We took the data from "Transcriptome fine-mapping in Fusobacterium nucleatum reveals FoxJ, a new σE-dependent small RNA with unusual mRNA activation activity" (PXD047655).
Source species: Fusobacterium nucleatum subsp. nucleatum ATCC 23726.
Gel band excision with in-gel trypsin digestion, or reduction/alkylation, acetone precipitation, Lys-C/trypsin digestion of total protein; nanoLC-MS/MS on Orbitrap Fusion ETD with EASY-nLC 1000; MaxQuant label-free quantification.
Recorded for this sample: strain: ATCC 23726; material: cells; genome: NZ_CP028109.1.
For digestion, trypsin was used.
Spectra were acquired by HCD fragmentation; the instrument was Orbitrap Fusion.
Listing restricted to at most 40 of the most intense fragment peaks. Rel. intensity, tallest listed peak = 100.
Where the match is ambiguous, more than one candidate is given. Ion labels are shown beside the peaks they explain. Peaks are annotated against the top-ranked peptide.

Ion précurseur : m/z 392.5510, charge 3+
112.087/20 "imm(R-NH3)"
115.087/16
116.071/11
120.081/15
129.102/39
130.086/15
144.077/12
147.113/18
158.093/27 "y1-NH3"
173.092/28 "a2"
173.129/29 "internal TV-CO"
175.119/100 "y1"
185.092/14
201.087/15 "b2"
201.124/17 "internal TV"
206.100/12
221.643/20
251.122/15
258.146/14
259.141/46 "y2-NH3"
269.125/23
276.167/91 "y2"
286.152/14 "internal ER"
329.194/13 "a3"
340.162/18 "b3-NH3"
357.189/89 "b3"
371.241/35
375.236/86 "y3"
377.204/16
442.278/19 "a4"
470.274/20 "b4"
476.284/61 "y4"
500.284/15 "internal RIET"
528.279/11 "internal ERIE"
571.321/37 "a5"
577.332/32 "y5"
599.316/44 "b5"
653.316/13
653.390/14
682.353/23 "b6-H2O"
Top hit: AERIETTVTR
Estimated confidence: 99%
Mods: none; Elemental formula: C48H86N16O18; Protein match: Large ribosomal subunit protein bL17 (rplQ, Q8RE45); Protein positions: 31-40; Protein's organism: Fusobacterium nucleatum; Observed mass: 1174.631 Da